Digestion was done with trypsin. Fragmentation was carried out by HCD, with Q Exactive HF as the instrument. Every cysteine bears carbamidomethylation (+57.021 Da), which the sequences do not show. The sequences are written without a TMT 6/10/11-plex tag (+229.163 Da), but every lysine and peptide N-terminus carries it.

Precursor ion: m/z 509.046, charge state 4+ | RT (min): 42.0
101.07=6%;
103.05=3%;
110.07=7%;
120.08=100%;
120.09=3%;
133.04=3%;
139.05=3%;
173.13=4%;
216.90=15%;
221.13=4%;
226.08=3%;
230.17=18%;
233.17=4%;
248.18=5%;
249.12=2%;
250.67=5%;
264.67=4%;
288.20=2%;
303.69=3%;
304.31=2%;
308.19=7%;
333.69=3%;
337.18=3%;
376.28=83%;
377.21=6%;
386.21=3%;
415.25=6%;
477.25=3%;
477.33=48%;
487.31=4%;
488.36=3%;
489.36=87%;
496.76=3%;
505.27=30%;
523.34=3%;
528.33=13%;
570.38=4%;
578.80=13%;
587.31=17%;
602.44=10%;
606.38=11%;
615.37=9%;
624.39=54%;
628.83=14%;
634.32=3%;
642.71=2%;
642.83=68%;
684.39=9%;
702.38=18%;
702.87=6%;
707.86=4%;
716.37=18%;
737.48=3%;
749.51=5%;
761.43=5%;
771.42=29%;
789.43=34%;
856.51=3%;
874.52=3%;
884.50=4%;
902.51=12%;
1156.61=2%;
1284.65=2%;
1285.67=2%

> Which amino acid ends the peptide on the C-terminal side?
Lysine, symbol K.

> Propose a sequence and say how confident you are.
1) IHREEDFQFILK, confident

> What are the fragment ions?
101.07 -> imm. Q, 110.07 -> imm. H, 120.08 -> imm. F, 230.17 -> whole tag, 337.18 -> b6+++, 376.28 -> y1, 489.36 -> y2, 496.76 -> b6-NH3++, 505.27 -> b6++, 578.80 -> b7++, 602.44 -> y3, 634.32 -> b8-NH3++, 642.83 -> b8++, 707.86 -> b9-NH3++, 716.37 -> b9++, 749.51 -> y4, 1156.61 -> b7, 1284.65 -> b8
Probably co-isolated: QGLSSSIFTK, charge 3, m/z 509.31; its peaks: 415.25 -> b2, 477.33 -> y2, 528.33 -> b3, 615.37 -> b4, 624.39 -> y3, 737.48 -> y4, 789.43 -> b6, 902.51 -> b7